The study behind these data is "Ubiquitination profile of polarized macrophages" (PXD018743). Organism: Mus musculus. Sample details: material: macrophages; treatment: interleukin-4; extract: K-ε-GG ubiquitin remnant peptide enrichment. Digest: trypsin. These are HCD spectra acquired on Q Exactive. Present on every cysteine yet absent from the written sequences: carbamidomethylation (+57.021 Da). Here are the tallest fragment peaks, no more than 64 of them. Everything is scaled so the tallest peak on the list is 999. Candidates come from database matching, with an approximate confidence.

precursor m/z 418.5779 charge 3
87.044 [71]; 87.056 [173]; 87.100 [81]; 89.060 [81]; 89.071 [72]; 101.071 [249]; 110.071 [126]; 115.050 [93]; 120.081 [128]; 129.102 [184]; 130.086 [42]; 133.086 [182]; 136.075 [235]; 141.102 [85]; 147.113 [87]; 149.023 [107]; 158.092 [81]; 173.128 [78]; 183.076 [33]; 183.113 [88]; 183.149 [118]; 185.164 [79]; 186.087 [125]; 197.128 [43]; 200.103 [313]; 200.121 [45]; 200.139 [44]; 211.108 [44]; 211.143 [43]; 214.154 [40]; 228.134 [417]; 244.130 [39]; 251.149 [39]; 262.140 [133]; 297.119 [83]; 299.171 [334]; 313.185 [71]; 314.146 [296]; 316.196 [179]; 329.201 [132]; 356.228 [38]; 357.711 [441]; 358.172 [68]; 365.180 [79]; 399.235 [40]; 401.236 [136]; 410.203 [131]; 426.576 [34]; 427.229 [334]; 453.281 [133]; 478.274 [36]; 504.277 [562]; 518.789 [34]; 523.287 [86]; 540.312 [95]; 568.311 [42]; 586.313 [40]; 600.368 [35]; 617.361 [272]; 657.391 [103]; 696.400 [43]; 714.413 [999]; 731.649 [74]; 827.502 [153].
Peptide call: INAQLPLK(gg)DK [very strong, 99%]
Modified residues: a diglycine remnant of ubiquitin on K8
Formula: C55H96N16O17
Mass error: -1.6 ppm
Backbone bonds with an ion: 8 of 9
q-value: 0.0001
From protein: Dephospho-CoA kinase domain-containing protein (Dcakd, Q8BHC4)
Protein's organism: Mus musculus
Residues the ladder does not order: I1-N2
Fragment assignments: y5 (714.413) | y3 (504.277) | y5^2 (357.711) | b2 (228.134) | b4 (427.229) | b3 (299.171) | int(AQ) (200.103) | int(NAQ) (314.146) | y4 (617.361) | Imm-Q (101.071) | y1-H2O (129.102) | Imm-N (87.056) | y6 (827.502) | int(PLK(gg)) (453.281) | y2 (262.140) | b4-NH3 (410.203) | int(NA) (186.087) | int(LP-CO) (183.149) | b5 (540.312) | y1 (147.113) | b5-NH3 (523.287) | int(NA-CO) (158.092) | int(AQL) (313.185) | int(K(gg)D) (358.172) | b2-NH3 (211.108) | a2 (200.139) | y5-H2O (696.400) | int(LP) (211.143) | int(PLK(gg)D) (568.311) | y1-NH3 (130.086) | a4 (399.235) | y2-H2O (244.130) | int(LK(gg)) (356.228)